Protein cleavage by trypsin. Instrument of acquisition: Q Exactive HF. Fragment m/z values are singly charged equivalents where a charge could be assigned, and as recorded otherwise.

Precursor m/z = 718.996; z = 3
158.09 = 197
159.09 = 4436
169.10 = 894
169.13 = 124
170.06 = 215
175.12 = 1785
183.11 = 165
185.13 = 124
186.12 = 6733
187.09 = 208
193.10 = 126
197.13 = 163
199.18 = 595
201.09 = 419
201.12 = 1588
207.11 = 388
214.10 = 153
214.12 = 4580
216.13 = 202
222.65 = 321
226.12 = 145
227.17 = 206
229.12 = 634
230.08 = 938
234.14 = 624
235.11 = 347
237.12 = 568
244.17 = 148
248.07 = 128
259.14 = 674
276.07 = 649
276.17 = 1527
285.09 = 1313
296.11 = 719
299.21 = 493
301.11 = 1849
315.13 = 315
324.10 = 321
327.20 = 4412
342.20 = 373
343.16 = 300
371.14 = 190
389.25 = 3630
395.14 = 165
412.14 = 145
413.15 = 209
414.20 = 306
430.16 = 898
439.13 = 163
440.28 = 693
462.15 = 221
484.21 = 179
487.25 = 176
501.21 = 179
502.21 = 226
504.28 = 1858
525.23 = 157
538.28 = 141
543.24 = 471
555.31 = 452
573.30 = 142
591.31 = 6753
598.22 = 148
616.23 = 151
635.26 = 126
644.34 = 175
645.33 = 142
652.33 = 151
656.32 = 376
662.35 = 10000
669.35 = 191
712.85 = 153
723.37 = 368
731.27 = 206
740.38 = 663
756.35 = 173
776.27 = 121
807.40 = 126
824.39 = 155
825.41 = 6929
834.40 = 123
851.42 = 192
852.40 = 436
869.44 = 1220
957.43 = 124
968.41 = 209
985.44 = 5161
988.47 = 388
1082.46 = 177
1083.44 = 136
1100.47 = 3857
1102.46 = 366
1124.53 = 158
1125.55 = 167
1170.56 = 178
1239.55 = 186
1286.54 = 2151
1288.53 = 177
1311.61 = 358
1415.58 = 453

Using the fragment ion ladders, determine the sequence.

The precursor has m/z 718.996 and charge 3+, which gives a neutral mass of 2153.966 Da.

With water plus a proton (19.018) as the starting point, the y ladder from the C-terminus reads:
y1 175.12: +156.10 = R
y2 276.17: +101.05 = T
y3 389.25: +113.08 = L/I
y4 504.28: +115.03 = D
y5 591.31: +87.03 = S
y6 662.35: +71.04 = A
y7 825.41: +163.06 = Y
y8 985.44: +160.03 = C(+57.02)
y9 1100.47: +115.03 = D
y10 1286.54: +186.07 = W
y11 1415.58: +129.04 = E
The last y ion falls 739.39 short of MH+, which corresponds to an unread stretch

From the N-terminus, the b series, with one proton (1.007) as its origin:
b2 214.12: +213.11 = a gap that may be G + R, or N + V (this step gives no order)
b3 327.20: +113.08 = L/I
b4 440.28: +113.08 = L/I
b5 555.31: +115.03 = D
b 669.35: +114.04 = possibly N, or G + G
b 869.44: +200.09 = a gap that may be A + E (this step gives no order)

The complement of y 1415.58 lies 71.05 from b 669.35: A

Putting the steps together: [213.11]LLD[114.04]AEWDC(cam)YASDLTR. This is not a full sequence. L = Leu or Ile.

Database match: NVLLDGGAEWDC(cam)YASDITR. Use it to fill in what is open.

213.11 = NV (calculated 213.111)
114.04 = GG (calculated 114.043)
Its calculated mass is 2153.969 Da, and the precursor gives 2153.966.

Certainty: 0.99
Annotated peaks:
y1-NH3 158.09
immonium W 159.09
y1 175.12
a2 186.12
LL-CO internal 199.18
AE internal 201.09
LD-CO internal 201.12
YA-CO internal 207.11
b2 214.12
LL internal 227.17
LD internal 229.12
DGG internal 230.08
YA internal 235.11
y2-NH3 259.14
DC(cam) internal 276.07
y2 276.17
C(cam)Y-CO internal 296.11
a3 299.21
DGGA internal 301.11
GGAE internal 315.13
C(cam)Y internal 324.10
b3 327.20
LLD internal 342.20
LDGG internal 343.16
y3 389.25
C(cam)YA internal 395.14
DC(cam)Y internal 439.13
b4 440.28
WDC(cam) internal 462.15
y8-H2O++ 484.21
y4-NH3 487.25
y4 504.28
b5-NH3 538.28
b5 555.31
y5-H2O 573.30
y5 591.31
y10-NH3++ 635.26
y6-H2O 644.34
b7-NH3 652.33
y6 662.35
b7 669.35
b8-NH3 723.37
y7-H2O 807.40
y7 825.41
b9-H2O 851.42
b9-NH3 852.40
b9 869.44
y8-NH3 968.41
y8 985.44
y9-H2O 1082.46
y9-NH3 1083.44
y9 1100.47
y10 1286.54
y11 1415.58